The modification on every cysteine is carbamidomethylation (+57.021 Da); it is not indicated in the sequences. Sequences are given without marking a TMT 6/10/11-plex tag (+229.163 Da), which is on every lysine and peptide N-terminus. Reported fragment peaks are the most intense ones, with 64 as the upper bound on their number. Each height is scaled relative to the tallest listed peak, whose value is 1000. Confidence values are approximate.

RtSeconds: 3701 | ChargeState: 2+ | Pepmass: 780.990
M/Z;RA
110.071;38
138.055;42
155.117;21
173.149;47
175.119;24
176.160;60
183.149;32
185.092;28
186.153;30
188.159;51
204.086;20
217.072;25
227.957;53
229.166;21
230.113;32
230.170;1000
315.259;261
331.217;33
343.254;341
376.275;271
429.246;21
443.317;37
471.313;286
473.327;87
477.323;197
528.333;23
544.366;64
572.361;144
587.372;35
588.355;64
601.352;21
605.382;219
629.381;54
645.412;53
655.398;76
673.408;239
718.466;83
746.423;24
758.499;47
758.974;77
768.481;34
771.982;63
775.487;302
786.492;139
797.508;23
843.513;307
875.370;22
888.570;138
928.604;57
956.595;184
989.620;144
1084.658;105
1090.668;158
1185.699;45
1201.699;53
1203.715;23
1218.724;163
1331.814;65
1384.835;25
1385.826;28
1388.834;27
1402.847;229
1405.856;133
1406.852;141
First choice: IQTTLGIQTK - 99%
Mods: only the fixed ones
Molecular formula: C64[13C]8H127N15[15N]2O20
Intensity explained: 78%
Bonds covered: 9 of 9
Observed mass: 1559.965 Da
Interpreted peaks: 376.275 is y1, 477.323 is y2, 605.382 is y3, 718.466 is y4, 775.487 is y5, 888.570 is y6, 989.620 is y7, 1090.668 is y8, 1218.724 is y9, 343.254 is b1, 471.313 is b2, 572.361 is b3, 673.408 is b4, 786.492 is b5, 843.513 is b6, 956.595 is b7, 1084.658 is b8, 1185.699 is b9, 587.372 is y3-H2O, 588.355 is y3-NH3, 1201.699 is y9-NH3, 601.352 is y9-NH3++, 655.398 is b4-H2O, 768.481 is b5-H2O, 315.259 is a1, 443.317 is a2, 544.366 is a3, 645.412 is a4, 758.499 is a5, 928.604 is a7, 771.982 is parent-H2O++, 230.113 is int(QT), 230.170 is tag ion

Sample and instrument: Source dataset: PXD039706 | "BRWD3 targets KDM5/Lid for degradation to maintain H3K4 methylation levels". The sample comes from Drosophila melanogaster. Proteolytic enzyme: trypsin. Instrument = Orbitrap Fusion; fragmentation = HCD.